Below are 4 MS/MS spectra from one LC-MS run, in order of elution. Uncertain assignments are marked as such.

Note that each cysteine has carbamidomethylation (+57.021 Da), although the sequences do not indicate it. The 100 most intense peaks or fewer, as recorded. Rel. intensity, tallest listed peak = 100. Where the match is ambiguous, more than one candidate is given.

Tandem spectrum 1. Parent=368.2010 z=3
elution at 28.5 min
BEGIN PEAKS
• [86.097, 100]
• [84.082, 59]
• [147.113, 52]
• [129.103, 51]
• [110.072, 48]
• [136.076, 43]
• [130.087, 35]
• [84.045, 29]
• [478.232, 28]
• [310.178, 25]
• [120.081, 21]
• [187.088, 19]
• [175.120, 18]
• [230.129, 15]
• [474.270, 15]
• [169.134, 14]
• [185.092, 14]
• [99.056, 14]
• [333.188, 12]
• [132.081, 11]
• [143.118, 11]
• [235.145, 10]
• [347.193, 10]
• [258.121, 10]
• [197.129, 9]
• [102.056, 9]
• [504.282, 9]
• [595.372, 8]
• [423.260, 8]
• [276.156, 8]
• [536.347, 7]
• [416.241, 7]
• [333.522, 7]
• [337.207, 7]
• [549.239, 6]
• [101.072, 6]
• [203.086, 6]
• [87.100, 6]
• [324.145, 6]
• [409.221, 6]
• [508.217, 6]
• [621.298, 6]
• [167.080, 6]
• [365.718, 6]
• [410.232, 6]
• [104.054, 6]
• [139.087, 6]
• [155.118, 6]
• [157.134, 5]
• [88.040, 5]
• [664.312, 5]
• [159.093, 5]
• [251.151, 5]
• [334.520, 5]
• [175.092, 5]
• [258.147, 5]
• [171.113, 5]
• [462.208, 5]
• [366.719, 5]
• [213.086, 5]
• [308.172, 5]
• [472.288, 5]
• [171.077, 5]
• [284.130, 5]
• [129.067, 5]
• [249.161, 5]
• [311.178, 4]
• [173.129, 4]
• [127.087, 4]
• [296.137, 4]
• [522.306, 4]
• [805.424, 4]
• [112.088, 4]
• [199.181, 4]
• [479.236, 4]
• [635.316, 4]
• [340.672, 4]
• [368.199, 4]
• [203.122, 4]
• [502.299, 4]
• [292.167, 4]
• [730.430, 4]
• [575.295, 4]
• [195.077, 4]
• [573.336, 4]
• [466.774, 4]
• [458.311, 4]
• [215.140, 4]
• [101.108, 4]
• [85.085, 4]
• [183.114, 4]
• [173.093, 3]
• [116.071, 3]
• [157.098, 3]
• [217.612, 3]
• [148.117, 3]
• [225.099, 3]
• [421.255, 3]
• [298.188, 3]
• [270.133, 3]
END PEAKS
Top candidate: ST(-18.01)TTGHLIYK
Assignment confidence: 45%
Other contenders: S(-18.01)TTTGHLIYK (35%); STT(-18.01)TGHLIYK (5%)
The fragments leave the site open.
Neutral mass: 1101.581 Da
Matched peaks under the best match: 84.082 imm. K-NH3, 85.085 imm. K-NH3 M+1, 86.097 imm. L/I, 87.100 imm. L/I M+1, 101.108 imm. K, 110.072 imm. H, 129.103 y1-H2O, 130.087 y1-NH3, 136.076 imm. Y, 147.113 y1, 148.117 y1 M+1, 171.077 b2, 284.130 b6 2+, 292.167 y2-H2O, 296.137 internal TGH, 308.172 internal GHL, 310.178 y2, 311.178 y2 M+1, 337.207 y5 2+, 340.672 b7 2+, 365.718 y6 2+, 409.221 internal TGHL, 416.241 y7 2+, 421.255 internal GHLI, 423.260 y3, 536.347 y4, 549.239 b6-H2O, 730.430 y6

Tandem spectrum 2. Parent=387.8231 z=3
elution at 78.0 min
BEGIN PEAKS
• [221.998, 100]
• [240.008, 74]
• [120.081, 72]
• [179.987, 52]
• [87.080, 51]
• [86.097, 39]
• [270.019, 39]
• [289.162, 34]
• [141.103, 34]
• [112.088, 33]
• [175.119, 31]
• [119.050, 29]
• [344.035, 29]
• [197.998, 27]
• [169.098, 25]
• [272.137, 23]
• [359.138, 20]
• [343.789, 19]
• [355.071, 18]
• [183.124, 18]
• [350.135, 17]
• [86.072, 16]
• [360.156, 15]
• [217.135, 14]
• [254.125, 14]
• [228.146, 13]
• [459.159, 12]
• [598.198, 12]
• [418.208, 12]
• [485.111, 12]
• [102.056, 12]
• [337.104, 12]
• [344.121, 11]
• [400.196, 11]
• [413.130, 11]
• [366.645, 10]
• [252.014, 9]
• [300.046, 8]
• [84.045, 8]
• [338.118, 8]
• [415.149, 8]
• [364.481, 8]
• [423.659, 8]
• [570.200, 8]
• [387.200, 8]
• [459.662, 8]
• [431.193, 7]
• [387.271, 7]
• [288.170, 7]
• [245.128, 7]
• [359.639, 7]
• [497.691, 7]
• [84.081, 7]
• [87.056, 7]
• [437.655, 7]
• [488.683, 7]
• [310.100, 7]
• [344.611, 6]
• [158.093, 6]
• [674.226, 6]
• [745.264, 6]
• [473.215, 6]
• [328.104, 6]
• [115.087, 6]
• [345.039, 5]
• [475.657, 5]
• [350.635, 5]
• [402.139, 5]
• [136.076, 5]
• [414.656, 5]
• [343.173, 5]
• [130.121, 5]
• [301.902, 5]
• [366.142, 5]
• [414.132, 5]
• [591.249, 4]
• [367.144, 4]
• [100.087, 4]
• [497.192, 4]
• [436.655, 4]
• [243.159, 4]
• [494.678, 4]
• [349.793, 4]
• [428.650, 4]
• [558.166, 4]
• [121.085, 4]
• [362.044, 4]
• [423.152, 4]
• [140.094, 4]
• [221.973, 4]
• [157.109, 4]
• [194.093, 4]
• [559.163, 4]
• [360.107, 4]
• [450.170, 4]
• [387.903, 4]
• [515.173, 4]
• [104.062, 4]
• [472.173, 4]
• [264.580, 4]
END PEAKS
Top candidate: APFDLFENR and an iron(III) ion in place of three protons (+52.911 Da), position not fixed by the fragments
Assignment confidence: 40%
Other contenders: something else (60%)
Neutral mass: 1160.447 Da
Matched peaks: 86.097 imm. L/I, 87.056 imm. N, 112.088 imm. R-NH3, 120.081 imm. F, 121.085 imm. F M+1, 141.103 a2, 157.109 y1-H2O, 158.093 y1-NH3, 169.098 b2, 175.119 y1, 272.137 y2-NH3, 288.170 a3, 289.162 y2, 360.156 internal PFD, 366.142 y5 2+, 423.659 y6 2+, 431.193 b4, 497.192 y7 2+

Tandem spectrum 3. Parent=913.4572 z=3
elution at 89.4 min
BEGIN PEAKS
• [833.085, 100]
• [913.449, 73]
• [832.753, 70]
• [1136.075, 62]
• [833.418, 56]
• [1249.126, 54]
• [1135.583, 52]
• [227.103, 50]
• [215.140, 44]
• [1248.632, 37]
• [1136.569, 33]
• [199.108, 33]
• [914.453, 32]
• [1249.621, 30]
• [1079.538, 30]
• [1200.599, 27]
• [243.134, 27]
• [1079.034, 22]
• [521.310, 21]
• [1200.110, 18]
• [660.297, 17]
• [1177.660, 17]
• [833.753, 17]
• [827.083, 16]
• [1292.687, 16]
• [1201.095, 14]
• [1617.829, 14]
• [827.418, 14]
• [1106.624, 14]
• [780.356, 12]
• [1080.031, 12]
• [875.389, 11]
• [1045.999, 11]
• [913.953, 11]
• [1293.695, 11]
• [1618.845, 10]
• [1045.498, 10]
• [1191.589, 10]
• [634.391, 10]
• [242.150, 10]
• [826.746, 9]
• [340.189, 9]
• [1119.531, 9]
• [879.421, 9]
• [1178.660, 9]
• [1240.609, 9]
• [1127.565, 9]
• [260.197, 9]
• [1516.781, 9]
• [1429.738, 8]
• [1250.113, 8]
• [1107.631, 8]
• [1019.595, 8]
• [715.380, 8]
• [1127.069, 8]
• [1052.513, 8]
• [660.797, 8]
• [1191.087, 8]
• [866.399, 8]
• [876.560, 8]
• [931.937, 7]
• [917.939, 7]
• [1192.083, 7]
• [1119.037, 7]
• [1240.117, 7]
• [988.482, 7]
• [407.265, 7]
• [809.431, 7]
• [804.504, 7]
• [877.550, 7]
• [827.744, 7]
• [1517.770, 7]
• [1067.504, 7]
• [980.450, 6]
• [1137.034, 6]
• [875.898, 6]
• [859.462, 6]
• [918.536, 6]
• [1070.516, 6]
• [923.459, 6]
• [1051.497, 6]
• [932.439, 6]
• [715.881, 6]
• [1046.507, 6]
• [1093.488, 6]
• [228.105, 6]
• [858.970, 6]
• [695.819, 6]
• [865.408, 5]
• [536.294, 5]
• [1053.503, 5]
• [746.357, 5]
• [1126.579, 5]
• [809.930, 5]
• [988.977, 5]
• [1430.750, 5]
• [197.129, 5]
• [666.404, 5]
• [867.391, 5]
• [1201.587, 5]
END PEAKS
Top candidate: IEPELD(-18.01)GSAQVTSHDASTNGLINFIK
Assignment confidence: 65%
Other contenders: IEPELDGS(-18.01)AQVTSHDASTNGLINFIK (20%); something else (15%)
The fragments leave the site open.
Neutral mass: 2737.350 Da
Matched peaks under the best match: 199.108 internal EP-CO, 215.140 a2, 227.103 internal EP, 228.105 internal EP M+1, 243.134 b2, 260.197 y2, 340.189 b3, 407.265 y3, 521.310 y4, 634.391 y5, 715.380 y13 2+, 715.881 y13 2+ M+1, 804.504 y7, 809.431 y15 2+, 809.930 y15 2+ M+1, 832.753 y24 3+, 833.085 y24 3+ M+1, 833.418 y24 3+ M+2, 833.753 y24 3+ M+3, 918.536 y8, 1019.595 y9, 1070.516 y21-NH3 2+, 1079.034 y21 2+, 1079.538 y21 2+ M+1, 1080.031 y21 2+ M+2, 1106.624 y10, 1107.631 y10 M+1, 1126.579 y22-H2O 2+, 1127.069 y22-NH3 2+, 1127.565 y22-NH3 2+ M+1, 1135.583 y22 2+, 1136.075 y22 2+ M+1, 1136.569 y22 2+ M+2, 1177.660 y11, 1178.660 y11 M+1, 1191.087 y23-H2O 2+, 1191.589 y23-H2O 2+ M+1, 1192.083 y23-H2O 2+ M+2, 1200.110 y23 2+, 1240.117 y24-NH3 2+, 1240.609 y24-NH3 2+ M+1, 1248.632 y24 2+, 1249.126 y24 2+ M+1, 1249.621 y24 2+ M+2, 1250.113 y24 2+ M+3, 1292.687 y12, 1293.695 y12 M+1, 1429.738 y13, 1430.750 y13 M+1, 1516.781 y14, 1617.829 y15, 1618.845 y15 M+1

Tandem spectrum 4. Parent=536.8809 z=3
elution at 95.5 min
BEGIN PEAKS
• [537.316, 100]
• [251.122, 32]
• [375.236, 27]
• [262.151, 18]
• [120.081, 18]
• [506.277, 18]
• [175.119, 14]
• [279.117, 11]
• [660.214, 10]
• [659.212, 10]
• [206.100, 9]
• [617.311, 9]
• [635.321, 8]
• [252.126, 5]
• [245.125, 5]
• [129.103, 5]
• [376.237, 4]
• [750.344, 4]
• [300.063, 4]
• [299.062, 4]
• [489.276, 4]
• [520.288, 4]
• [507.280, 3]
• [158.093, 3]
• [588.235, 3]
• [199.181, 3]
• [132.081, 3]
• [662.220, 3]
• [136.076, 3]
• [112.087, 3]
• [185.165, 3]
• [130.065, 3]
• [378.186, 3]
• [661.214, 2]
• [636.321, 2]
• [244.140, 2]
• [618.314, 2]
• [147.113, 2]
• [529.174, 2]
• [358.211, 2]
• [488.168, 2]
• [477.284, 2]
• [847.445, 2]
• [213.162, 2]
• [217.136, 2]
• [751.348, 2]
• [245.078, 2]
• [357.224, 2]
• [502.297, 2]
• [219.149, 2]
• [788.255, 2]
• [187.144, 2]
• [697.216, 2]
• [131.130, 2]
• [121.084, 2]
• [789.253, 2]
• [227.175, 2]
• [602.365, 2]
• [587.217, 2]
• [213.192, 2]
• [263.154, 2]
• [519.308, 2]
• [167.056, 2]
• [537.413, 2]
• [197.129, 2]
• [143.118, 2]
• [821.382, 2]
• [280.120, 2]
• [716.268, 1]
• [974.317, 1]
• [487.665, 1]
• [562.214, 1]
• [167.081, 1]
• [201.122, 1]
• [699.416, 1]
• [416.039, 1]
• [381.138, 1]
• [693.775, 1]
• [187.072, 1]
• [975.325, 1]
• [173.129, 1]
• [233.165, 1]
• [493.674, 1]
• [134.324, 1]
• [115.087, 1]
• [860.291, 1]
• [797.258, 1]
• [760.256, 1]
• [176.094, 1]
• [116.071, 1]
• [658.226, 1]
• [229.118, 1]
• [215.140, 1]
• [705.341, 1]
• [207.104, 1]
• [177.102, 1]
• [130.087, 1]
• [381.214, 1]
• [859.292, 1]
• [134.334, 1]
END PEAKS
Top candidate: MFVLDEADEMLSR + an iron(III) ion in place of three protons (+52.911 Da) (site open)
Assignment confidence: 90%
Neutral mass: 1607.621 Da
Matched peaks: 112.087 imm. R-NH3, 120.081 imm. F, 121.084 imm. F M+1, 158.093 y1-NH3, 173.129 internal LS-CO, 175.119 y1, 185.165 internal VL-CO, 187.072 internal AD, 201.122 internal LS, 213.162 internal VL, 244.140 y2-H2O, 245.078 internal DE, 245.125 y2-NH3, 251.122 a2, 252.126 a2 M+1, 262.151 y2, 263.154 y2 M+1, 279.117 b2, 280.120 b2 M+1, 357.224 y3-H2O, 358.211 y3-NH3, 375.236 y3, 376.237 y3 M+1, 378.186 b3, 506.277 y4, 507.280 y4 M+1, 617.311 y5-H2O, 618.314 y5-H2O M+1, 635.321 y5, 636.321 y5 M+1, 659.212 b5, 750.344 y6, 751.348 y6 M+1, 760.256 a6, 788.255 b6, 789.253 b6 M+1, 821.382 y7, 859.292 b7, 860.291 b7 M+1, 974.317 b8, 975.325 b8 M+1

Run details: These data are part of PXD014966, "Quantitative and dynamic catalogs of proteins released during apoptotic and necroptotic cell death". Taxonomy: Homo sapiens. Sample details: time: 7 h; method: label-free. Proteolytic enzyme: trypsin. These are HCD spectra.